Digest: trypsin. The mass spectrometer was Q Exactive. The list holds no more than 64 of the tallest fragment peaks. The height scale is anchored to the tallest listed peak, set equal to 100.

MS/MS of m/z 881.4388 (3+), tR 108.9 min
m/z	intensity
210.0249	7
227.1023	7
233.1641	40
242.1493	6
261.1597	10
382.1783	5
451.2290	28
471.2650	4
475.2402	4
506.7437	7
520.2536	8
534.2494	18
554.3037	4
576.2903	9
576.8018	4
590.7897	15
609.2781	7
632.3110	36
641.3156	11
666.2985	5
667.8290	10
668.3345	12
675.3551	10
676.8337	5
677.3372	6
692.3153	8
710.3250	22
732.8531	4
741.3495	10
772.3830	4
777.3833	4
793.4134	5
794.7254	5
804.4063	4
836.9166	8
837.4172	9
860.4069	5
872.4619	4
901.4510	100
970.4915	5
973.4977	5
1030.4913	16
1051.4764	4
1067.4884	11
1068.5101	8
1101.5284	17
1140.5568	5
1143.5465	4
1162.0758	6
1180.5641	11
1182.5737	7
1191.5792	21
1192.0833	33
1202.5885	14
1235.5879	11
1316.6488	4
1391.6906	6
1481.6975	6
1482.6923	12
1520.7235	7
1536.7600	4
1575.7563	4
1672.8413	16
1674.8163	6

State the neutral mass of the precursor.
That works out to 2641.295 Da: (m/z − 1.00728) × 3.

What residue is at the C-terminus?
R (arginine).

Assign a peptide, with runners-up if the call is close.
FIPPNYHTPPYLTAEPEVTYHR
Posterior probability: 99%
Competing matches: none

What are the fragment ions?
- 227.1023: internal EP
- 233.1641: a2
- 261.1597: b2
- 451.2290: y7++
- 475.2402: y3
- 506.7437: y8-H2O++
- 576.2903: y4
- 609.2781: internal PPNYH
- 675.3551: y5
- 710.3250: internal PPNYHT
- 794.7254: y20+++
- 804.4063: y6
- 836.9166: y14++
- 837.4172: y14++ 13C
- 901.4510: y7
- 1030.4913: y8
- 1101.5284: y9
- 1182.5737: y20-H2O++
- 1191.5792: y20++
- 1192.0833: y20++ 13C
- 1202.5885: y10
- 1672.8413: y14